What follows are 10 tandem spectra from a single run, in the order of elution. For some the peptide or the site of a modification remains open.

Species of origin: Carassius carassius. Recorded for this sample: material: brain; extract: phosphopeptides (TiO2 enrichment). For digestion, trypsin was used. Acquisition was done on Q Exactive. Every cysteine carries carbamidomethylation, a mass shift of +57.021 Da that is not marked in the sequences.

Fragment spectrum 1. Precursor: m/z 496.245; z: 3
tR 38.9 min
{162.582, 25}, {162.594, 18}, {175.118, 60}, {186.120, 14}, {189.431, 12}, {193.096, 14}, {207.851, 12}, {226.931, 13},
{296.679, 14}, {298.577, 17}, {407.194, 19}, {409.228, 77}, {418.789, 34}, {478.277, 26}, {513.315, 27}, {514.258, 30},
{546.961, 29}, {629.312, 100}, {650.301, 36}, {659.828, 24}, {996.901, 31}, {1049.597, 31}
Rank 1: none found

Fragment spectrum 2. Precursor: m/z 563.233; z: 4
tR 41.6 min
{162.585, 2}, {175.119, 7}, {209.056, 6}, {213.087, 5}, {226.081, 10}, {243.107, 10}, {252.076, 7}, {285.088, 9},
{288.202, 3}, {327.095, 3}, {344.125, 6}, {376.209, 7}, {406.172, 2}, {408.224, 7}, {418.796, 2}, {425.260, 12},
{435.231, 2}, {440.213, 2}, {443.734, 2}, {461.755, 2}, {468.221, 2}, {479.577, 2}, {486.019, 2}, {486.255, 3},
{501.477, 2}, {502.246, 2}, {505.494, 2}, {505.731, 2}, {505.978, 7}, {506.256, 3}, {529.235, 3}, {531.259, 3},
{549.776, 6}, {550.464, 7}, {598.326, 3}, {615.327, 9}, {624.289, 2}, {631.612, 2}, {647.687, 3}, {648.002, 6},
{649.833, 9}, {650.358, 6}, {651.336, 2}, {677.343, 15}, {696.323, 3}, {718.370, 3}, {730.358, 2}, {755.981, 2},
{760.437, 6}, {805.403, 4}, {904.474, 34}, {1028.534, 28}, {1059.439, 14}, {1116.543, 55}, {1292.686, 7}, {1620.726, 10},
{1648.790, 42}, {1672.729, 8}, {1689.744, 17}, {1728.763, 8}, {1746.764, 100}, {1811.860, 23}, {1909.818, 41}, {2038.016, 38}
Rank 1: NQYGS(+79.97)SHS(+79.97)LPDVQDHHIR
Assignment confidence: tentative, 55%
Lower-ranked matches: NQYGSS(+79.97)HS(+79.97)LPDVQDHHIR - tentative, 40%
Peak annotations (first sequence): 175.119: y1, 213.087: PD internal, 226.081: b2-NH3, 243.107: b2, 288.202: y2, 406.172: b3, 425.260: y3, 440.213: PDVQ internal, 443.734: y7-H2O²⁺, 549.776: y9-H2O²⁺, 615.327: y10²⁺, 649.833: y11-H3PO4²⁺, 677.343: y5, 718.370: y12-H3PO4²⁺, 805.403: y6, 904.474: y7, 1059.439: y17-H2O²⁺, 1116.543: y9, 1620.726: y13, 1689.744: y14-H3PO4, 1746.764: y15-H3PO4, 1909.818: y16-H3PO4

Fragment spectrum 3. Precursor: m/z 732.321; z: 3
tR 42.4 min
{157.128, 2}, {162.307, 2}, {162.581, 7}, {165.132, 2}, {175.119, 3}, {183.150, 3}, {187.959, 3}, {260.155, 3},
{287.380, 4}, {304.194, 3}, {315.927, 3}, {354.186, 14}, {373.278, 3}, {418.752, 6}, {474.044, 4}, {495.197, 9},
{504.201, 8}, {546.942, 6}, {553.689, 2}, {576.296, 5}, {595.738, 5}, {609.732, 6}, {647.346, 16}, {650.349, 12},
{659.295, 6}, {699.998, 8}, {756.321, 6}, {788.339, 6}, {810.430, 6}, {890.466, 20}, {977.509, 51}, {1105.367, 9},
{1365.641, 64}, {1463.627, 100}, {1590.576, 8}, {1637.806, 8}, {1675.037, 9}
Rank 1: FQDHSS(+79.97)AHDISGSVSSGLQR
Assignment confidence: tentative, 45%
Lower-ranked matches: FQDHS(+79.97)SAHDISGSVSSGLQR - tentative, 40%
Peak annotations (first sequence): 175.119: y1, 504.201: b9-H3PO4²⁺, 609.732: b10²⁺, 647.346: y6, 890.466: y9, 977.509: y10, 1105.367: b9

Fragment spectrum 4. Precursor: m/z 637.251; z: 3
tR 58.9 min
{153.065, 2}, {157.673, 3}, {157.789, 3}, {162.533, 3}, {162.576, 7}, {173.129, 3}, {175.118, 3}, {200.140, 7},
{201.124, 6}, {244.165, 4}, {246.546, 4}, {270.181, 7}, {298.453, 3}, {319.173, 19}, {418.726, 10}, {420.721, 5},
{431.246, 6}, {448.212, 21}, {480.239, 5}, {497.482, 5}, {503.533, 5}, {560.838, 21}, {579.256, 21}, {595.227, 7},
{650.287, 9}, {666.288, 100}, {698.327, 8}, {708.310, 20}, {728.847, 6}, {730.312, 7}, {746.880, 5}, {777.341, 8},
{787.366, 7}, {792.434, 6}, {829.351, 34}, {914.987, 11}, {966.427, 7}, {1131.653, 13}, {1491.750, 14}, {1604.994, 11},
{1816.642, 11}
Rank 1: S(+79.97)RTTS(+79.97)LSSTYSMEGSR
Assignment confidence: doubtful, 30%
Lower-ranked matches: S(+79.97)RTT(+79.97)SLSSTYSMEGSR - doubtful, 15%; S(+79.97)RT(+79.97)TSLSSTYSMEGSR - doubtful, 15%; SRTT(+79.97)S(+79.97)LSSTYSMEGSR - doubtful, 10%
Peak annotations (first sequence): 173.129: LS-CO internal, 175.118: y1, 201.124: LS internal, 319.173: y3, 448.212: y4, 579.256: y5, 595.227: b5-H3PO4, 666.288: y6, 708.310: b6-H3PO4, 829.351: y7

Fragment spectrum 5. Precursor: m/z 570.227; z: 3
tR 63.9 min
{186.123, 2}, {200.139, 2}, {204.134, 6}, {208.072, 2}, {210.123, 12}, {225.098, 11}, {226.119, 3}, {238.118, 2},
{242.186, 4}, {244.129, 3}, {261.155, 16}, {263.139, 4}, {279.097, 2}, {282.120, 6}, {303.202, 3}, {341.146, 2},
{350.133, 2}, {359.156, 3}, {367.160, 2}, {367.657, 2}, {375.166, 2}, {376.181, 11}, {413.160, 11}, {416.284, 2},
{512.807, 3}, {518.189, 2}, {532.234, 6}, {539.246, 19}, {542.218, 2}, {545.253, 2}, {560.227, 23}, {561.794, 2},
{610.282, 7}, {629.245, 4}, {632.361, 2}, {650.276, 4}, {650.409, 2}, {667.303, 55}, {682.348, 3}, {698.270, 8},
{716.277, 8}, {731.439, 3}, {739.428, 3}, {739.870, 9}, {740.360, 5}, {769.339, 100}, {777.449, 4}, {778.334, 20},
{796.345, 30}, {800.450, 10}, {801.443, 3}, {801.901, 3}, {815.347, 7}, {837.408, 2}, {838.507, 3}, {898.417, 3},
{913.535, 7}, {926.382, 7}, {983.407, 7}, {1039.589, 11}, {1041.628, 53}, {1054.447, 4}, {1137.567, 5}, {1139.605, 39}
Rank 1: SHGMFSS(+79.97)VEGAYDNK
Assignment confidence: tentative, 50%
Lower-ranked matches: SHGMFS(+79.97)SVEGAYDNK - tentative, 45%
Peak annotations (first sequence): 225.098: b2, 244.129: y2-NH3, 261.155: y2, 282.120: b3, 350.133: AYD internal, 359.156: y3-NH3, 376.181: y3, 413.160: b4, 532.234: a5, 539.246: y4, 542.218: b5-H2O, 560.227: b5, 610.282: y5, 629.245: b6-H2O, 650.276: y6-NH3, 667.303: y6, 716.277: b7-H3PO4, 778.334: y7-H2O, 796.345: y7, 815.347: b8-H3PO4

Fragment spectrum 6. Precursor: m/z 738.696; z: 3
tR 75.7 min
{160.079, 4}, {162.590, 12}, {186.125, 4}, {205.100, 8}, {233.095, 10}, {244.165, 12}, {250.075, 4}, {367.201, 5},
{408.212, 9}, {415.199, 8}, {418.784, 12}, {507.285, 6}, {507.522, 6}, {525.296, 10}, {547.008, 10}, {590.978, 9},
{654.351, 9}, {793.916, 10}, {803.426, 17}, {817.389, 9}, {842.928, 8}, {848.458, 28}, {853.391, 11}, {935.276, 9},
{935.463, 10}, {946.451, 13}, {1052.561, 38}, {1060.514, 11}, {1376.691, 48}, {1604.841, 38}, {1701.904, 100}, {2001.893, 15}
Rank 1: MTIS(+79.97)PPPETKPTLSPSPEPK
Assignment confidence: leaning, 80%
Peak annotations: 205.100: a2, 233.095: b2, 244.165: y2, 415.199: b4-H3PO4, 654.351: y6, 1052.561: y10, 1604.841: y15, 1701.904: y16

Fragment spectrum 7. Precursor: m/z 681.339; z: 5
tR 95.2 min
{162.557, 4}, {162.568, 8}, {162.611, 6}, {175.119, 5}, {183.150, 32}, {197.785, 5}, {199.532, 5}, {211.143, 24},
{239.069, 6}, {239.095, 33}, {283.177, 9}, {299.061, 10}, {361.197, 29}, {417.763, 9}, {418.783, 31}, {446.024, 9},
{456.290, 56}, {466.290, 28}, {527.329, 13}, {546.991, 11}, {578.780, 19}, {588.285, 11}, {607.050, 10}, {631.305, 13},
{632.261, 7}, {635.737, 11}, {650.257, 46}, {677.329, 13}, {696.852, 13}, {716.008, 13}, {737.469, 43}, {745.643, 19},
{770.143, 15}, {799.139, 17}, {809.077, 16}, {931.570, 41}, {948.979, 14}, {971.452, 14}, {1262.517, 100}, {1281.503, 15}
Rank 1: LPPGKPSAGDVNRPFS(+79.97)PPVHSSS(+79.97)PPPLAPLAR
Assignment confidence: doubtful, 20%
Lower-ranked matches: LPPGKPS(+79.97)AGDVNRPFSPPVHSSS(+79.97)PPPLAPLAR - doubtful, 10%; LPPGKPSAGDVNRPFS(+79.97)PPVHS(+79.97)SSPPPLAPLAR - doubtful, 5%; LPPGKPS(+79.97)AGDVNRPFS(+79.97)PPVHSSSPPPLAPLAR - doubtful, 5%
Peak annotations (first sequence): 175.119: y1, 183.150: a2, 211.143: b2, 283.177: PGK internal, 417.763: y8²⁺, 456.290: y4, 466.290: y9²⁺, 527.329: y5, 737.469: y7, 931.570: y9

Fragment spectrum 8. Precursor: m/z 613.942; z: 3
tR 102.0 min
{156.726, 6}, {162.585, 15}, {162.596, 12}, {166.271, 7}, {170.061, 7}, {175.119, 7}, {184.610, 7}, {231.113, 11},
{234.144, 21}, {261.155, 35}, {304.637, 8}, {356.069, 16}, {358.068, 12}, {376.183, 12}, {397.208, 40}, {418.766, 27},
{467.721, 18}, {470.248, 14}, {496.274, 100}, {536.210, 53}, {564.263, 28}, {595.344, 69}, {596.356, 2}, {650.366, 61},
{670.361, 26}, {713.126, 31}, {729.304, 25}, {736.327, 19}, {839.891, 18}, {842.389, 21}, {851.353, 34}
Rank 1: no confident match

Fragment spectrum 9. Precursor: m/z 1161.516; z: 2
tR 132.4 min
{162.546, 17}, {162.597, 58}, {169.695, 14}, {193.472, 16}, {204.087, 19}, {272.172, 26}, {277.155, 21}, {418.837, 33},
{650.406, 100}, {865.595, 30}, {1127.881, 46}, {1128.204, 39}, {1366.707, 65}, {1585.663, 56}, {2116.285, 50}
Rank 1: YIYPSLPYSPITS(+79.97)PHSS(+79.97)PR
Assignment confidence: doubtful, 30%
Lower-ranked matches: YIYPSLPYS(+79.97)PITSPHSS(+79.97)PR - doubtful, 5%; YIYPSLPYSPITSPHS(+79.97)S(+79.97)PR - doubtful, 5%
Peak annotations (first sequence): 272.172: y2, 277.155: b2, 1585.663: y13

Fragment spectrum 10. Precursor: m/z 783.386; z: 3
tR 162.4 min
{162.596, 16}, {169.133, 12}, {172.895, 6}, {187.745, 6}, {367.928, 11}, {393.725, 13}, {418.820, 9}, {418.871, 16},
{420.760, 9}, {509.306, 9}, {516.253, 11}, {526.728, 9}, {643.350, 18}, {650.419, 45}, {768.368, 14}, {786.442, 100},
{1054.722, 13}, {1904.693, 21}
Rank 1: TIRSTLNPIWNES(+79.97)FTFSVR
Assignment confidence: doubtful, 25%
Lower-ranked matches: TIRSTLNPIWNESFTFS(+79.97)VR - doubtful, 20%; TIRSTLNPIWNESFT(+79.97)FSVR - doubtful, 10%
Peak annotations (first sequence): 393.725: b7²⁺, 526.728: y8²⁺, 786.442: b7